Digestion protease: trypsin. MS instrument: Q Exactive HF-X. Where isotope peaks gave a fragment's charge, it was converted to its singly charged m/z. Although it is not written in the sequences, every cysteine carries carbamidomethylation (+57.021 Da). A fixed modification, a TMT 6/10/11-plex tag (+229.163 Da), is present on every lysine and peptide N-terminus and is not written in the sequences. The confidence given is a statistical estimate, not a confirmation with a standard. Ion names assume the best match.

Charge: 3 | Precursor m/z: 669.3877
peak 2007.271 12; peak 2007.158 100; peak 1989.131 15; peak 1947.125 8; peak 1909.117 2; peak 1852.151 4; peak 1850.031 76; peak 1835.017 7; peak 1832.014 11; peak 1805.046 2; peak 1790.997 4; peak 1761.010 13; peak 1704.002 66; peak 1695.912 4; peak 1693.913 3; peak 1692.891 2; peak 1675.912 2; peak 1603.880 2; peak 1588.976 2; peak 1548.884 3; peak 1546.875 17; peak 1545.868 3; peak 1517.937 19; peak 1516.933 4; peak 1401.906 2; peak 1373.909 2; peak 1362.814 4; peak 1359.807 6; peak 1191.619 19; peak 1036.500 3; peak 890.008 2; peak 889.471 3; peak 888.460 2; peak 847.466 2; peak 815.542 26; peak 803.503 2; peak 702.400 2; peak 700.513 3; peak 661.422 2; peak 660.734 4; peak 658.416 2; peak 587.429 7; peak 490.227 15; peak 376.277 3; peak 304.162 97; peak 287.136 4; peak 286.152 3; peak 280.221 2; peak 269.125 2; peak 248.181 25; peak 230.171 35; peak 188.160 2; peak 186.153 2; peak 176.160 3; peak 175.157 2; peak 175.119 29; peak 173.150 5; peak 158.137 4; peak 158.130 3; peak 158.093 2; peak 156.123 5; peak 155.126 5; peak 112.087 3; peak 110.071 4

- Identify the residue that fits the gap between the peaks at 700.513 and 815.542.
  Here the gap is 115.029, a match for aspartate (D) with its residue mass of 115.027.

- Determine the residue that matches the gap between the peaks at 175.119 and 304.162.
  The spacing of 129.043 matches glutamate (E), whose residue mass is 129.043.

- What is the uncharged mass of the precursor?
  Mass (neutral) 2005.141 Da, computed as (m/z − 1.00728) × 3.

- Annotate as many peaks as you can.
  175.119 y1, 304.162 y2, 490.227 y4, 1191.619 y9, 587.429 b1, 700.513 b2, 815.542 b3, 1401.906 b7, 1516.933 b8, 158.093 y1-NH3, 286.152 y2-H2O, 287.136 y2-NH3, 1373.909 a7, 112.087 immonium R-NH3, 230.171 tag ion

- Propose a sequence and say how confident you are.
  KLDSAAKDADER
Match probability: 99%

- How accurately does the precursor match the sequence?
  The theoretical m/z is 669.3877, which gives an error of 0.0 ppm.

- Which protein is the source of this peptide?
  Dynactin subunit 1 (DCTN1, Q14203), residues 979 to 990.

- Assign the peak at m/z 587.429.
  The signal at m/z 587.429 corresponds to b1, namely the first residue (K), charge 1+.